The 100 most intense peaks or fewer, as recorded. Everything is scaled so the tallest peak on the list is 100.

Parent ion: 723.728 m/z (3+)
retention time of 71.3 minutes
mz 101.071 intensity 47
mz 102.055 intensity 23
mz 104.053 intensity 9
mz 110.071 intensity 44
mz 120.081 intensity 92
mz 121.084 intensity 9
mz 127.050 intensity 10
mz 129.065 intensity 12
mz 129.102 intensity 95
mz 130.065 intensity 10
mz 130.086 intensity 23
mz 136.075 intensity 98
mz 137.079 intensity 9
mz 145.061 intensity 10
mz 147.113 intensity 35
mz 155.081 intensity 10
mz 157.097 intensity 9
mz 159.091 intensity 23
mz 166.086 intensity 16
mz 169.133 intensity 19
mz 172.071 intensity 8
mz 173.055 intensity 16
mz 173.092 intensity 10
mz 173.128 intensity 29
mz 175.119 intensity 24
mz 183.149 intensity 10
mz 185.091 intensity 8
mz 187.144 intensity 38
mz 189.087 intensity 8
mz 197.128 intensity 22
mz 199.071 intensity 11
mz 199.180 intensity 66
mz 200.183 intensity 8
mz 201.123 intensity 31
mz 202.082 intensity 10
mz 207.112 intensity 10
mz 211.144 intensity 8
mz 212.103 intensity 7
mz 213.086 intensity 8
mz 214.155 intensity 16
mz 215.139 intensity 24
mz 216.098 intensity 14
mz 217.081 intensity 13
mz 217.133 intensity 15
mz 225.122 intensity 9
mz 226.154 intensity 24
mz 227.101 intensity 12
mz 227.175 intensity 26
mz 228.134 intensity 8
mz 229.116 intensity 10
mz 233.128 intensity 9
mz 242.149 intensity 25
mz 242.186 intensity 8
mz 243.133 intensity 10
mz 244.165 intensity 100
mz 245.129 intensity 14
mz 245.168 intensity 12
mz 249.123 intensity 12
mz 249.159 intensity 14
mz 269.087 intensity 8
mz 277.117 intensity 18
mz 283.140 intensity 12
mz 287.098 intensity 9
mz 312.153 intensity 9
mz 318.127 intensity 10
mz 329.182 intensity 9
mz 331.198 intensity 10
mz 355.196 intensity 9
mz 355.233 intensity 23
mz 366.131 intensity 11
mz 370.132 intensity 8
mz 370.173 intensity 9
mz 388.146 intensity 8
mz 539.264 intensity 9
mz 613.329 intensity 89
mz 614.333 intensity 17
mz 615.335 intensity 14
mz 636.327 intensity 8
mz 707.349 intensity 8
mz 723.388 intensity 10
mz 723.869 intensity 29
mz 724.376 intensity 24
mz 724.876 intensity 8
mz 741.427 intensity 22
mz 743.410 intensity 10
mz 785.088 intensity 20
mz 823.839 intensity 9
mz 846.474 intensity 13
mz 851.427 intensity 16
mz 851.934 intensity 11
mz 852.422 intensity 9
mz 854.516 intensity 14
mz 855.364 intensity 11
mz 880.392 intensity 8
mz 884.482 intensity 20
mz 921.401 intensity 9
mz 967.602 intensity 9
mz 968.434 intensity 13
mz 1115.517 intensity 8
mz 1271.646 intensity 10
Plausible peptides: {"IIQLSETLNDDALKELEPK": "90%"}
Calculated monoisotopic mass: 2168.1576 Da
Intensity explained: 28%
Bonds covered: 6 of 18
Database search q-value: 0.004
From protein: Putative fatty acyl-CoA reductase CG8306 (CG8306, Q960W6)
Position in protein: 180-198
Precursor neutral mass: 2168.162 Da
Order not shown by the fragments: S5-L8, N9-E17
Matched peaks:
m/z 101.071: Q immonium
m/z 102.055: E immonium
m/z 129.102: y1-H2O
m/z 130.086: y1-NH3
m/z 147.113: y1
m/z 199.180: a2
m/z 200.183: a2 M+1
m/z 226.154: y2-H2O
m/z 227.175: b2
m/z 244.165: y2
m/z 245.168: y2 M+1
m/z 355.196: y3-H2O
m/z 355.233: b3
m/z 636.327: y11 2+
m/z 851.427: y15 2+
m/z 851.934: y15 2+ M+1
m/z 1271.646: y11

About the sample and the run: The biological source of the sample is Drosophila melanogaster. The digestion used trypsin. Fragmentation by HCD; spectra measured on Q Exactive.